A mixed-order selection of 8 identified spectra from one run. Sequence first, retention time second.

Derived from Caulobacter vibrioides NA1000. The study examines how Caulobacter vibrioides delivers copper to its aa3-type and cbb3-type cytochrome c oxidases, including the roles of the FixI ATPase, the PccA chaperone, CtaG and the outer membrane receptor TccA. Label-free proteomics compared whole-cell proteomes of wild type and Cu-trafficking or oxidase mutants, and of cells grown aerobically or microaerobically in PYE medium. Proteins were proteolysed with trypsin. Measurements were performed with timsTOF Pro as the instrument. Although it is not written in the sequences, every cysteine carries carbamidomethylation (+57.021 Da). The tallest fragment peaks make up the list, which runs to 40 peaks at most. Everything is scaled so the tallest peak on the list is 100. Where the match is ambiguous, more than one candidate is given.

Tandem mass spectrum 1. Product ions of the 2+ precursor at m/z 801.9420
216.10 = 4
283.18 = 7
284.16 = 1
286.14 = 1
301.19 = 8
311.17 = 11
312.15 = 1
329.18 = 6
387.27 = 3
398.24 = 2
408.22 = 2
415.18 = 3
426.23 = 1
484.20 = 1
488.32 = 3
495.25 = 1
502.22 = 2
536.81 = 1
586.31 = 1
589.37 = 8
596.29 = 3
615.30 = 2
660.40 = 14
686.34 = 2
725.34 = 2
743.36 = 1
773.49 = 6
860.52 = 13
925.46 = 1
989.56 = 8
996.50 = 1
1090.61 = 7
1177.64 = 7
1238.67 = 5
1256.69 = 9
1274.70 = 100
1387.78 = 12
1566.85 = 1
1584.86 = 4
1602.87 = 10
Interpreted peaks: 216.10 [b3] | 286.14 [internal-PST] | 301.19 [a4] | 311.17 [b4-H2O] | 329.18 [b4] | 387.27 [y3] | 398.24 [a5] | 408.22 [b5-H2O] | 415.18 [internal-PSTE] | 426.23 [b5] | 488.32 [y4] | 495.25 [b6-H2O] | 502.22 [internal-PSTES] | 536.81 [y10-H2O++] | 589.37 [y5] | 615.30 [internal-PSTESL] | 660.40 [y6] | 725.34 [b8-H2O] | 743.36 [b8] | 773.49 [y7] | 860.52 [y8] | 925.46 [b10-H2O] | 989.56 [y9] | 996.50 [b11-H2O] | 1090.61 [y10] | 1177.64 [y11] | 1256.69 [y12-H2O] | 1274.70 [y12] | 1387.78 [y13] | 1602.87 [precursor]
Call: GASLPSTESLATTLVR
Confidence in the match: 0.99
RT (min): 39.2

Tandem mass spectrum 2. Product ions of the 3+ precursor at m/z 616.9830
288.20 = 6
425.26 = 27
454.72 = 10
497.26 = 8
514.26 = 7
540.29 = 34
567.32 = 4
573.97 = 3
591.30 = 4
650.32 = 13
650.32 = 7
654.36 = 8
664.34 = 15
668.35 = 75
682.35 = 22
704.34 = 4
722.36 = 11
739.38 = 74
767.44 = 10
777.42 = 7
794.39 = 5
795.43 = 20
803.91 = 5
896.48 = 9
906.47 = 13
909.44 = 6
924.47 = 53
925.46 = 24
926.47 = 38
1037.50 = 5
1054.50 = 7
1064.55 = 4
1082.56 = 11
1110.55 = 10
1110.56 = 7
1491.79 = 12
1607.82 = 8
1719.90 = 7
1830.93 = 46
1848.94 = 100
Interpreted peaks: 288.20 [y2] | 425.26 [y3] | 454.72 [y7-NH3++] | 514.26 [b4] | 540.29 [y4] | 573.97 [y14+++] | 591.30 [b10++] | 654.36 [a6] | 664.34 [b6-H2O] | 668.35 [y5] | 682.35 [b6] | 722.36 [y6-NH3] | 739.38 [y6] | 767.44 [a7] | 777.42 [b7-H2O] | 795.43 [b7] | 803.91 [y13++] | 896.48 [a8] | 906.47 [b8-H2O] | 924.47 [b8] | 925.46 [y7] | 1054.50 [y8] | 1082.56 [a9] | 1110.56 [b9] | 1491.79 [y12] | 1719.90 [y14] | 1848.94 [precursor]
Call: ELDRPALEWAQDHLR
Confidence in the match: 0.99
RT (min): 35.9

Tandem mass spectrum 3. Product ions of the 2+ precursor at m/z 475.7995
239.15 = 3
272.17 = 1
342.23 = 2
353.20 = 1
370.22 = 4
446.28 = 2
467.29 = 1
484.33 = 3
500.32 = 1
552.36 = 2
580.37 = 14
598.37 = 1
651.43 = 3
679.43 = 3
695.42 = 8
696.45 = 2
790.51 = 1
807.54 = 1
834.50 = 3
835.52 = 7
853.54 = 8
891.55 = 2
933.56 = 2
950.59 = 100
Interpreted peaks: 239.15 [b2-NH3] | 272.17 [y2] | 342.23 [a3] | 353.20 [b3-NH3] | 370.22 [b3] | 467.29 [precursor-NH3++] | 484.33 [y4] | 651.43 [a6] | 679.43 [b6] | 695.42 [y6] | 807.54 [a7] | 834.50 [y7-NH3] | 835.52 [b7] | 950.59 [precursor]
Call: VRNPLVRP
Confidence in the match: 0.99
RT (min): 22.0

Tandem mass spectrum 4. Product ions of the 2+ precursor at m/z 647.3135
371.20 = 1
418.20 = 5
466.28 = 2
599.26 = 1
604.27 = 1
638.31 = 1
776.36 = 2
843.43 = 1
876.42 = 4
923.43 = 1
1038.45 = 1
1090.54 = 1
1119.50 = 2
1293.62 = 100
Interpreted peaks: 371.20 [b3] | 418.20 [y4] | 604.27 [y6] | 638.31 [precursor-H2O++] | 776.36 [y8] | 876.42 [b8] | 923.43 [y9] | 1038.45 [y10] | 1119.50 [b11] | 1293.62 [precursor]
Call: VRDFATADGADR
Confidence in the match: 0.99
RT (min): 17.8

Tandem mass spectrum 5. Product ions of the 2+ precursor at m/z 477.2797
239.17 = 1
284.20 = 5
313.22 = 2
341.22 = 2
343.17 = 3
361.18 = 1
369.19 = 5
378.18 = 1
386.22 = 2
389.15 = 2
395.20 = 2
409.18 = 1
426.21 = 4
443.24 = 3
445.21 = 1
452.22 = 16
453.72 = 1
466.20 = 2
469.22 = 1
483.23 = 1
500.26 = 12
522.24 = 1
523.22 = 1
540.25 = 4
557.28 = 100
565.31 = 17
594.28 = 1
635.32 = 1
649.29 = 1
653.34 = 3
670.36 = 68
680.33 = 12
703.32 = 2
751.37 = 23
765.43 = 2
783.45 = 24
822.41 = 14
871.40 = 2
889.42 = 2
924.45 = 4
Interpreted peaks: 284.20 [b3] | 341.22 [internal-ILGG] | 369.19 [y3-NH3] | 386.22 [y3] | 426.21 [y4-NH3] | 443.24 [y4] | 483.23 [y5-NH3] | 500.26 [y5] | 540.25 [y6-NH3] | 557.28 [y6] | 653.34 [y7-NH3] | 670.36 [y7] | 783.45 [y8]
Call: AVILGGGPNR
Confidence in the match: 0.99
Likely co-fragmented peptide: MAADLGYGR, charge 2, m/z 477.23; its peaks: 389.15 [b4] | 395.20 [y3] | 452.22 [y4] | 565.31 [y5] | 680.33 [y6] | 751.37 [y7] | 822.41 [y8]
RT (min): 24.2

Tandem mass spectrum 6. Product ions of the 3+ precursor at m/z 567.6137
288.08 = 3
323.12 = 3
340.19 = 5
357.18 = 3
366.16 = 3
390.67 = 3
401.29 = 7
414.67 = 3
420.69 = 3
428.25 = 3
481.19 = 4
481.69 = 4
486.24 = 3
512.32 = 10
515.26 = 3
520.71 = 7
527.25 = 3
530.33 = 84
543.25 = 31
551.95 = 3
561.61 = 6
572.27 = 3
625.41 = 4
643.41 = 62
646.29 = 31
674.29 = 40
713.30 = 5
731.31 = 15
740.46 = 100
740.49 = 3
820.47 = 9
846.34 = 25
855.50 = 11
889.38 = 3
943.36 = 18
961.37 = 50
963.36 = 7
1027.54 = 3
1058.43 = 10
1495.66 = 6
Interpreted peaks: 288.08 [internal-GDD] | 340.19 [internal-PLE] | 357.18 [b3] | 366.16 [b7++] | 401.29 [y3] | 414.67 [b8-H2O++] | 428.25 [y7++] | 481.19 [b9++] | 481.69 [b9++ 13C] | 512.32 [y4-H2O] | 515.26 [a5] | 520.71 [b10-H2O++] | 530.33 [y4] | 543.25 [b5] | 561.61 [precursor-H2O+++] | 625.41 [y5-H2O] | 643.41 [y5] | 646.29 [a6] | 674.29 [b6] | 713.30 [b7-H2O] | 731.31 [b7] | 740.46 [y6] | 846.34 [b8] | 855.50 [y7] | 943.36 [b9-H2O] | 961.37 [b9] | 1027.54 [y9] | 1058.43 [b10]
Call: AREEGMGDDPLEILR
Confidence in the match: 0.99
RT (min): 38.1

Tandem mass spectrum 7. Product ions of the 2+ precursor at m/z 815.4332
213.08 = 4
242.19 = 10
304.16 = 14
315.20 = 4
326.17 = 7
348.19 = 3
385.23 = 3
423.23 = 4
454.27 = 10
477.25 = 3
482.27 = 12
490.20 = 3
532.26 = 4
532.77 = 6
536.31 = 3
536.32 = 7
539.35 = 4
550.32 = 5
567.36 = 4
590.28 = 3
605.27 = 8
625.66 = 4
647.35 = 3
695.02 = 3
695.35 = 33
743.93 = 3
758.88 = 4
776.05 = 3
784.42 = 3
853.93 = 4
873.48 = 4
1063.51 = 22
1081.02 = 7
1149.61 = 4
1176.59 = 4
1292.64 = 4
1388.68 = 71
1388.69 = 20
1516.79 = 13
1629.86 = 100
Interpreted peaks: 242.19 [b2] | 304.16 [y2] | 326.17 [internal-PDL] | 454.27 [b4] | 532.26 [y8++] | 536.31 [internal-PDLPI] | 550.32 [b5-NH3] | 605.27 [y4] | 758.88 [y12++] | 1063.51 [y8] | 1176.59 [y9] | 1388.68 [y11] | 1516.79 [y12] | 1629.86 [precursor]
Call: LKPDLPITFWDER
Confidence in the match: 0.99
RT (min): 41.5

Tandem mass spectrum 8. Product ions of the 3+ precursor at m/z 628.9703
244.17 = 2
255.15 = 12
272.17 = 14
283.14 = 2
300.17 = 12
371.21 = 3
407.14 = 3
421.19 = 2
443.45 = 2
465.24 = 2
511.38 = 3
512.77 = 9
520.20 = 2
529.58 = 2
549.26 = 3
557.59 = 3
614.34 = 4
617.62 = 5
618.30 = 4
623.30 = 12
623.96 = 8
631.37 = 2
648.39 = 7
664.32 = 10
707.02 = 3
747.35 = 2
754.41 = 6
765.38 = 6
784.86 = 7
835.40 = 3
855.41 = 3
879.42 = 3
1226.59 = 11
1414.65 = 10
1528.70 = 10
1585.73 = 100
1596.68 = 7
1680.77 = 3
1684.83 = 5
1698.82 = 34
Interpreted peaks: 272.17 [a2] | 300.17 [b2] | 512.77 [y8++] | 623.30 [precursor-NH3+++] | 631.37 [y5-NH3] | 648.39 [y5] | 664.32 [y11++] | 784.86 [y14-NH3++] | 1226.59 [y10] | 1414.65 [y12] | 1528.70 [y13] | 1585.73 [y14] | 1698.82 [y15]
Call: WLGNSTSDNFDLFGRR
Confidence in the match: 0.99
RT (min): 39.5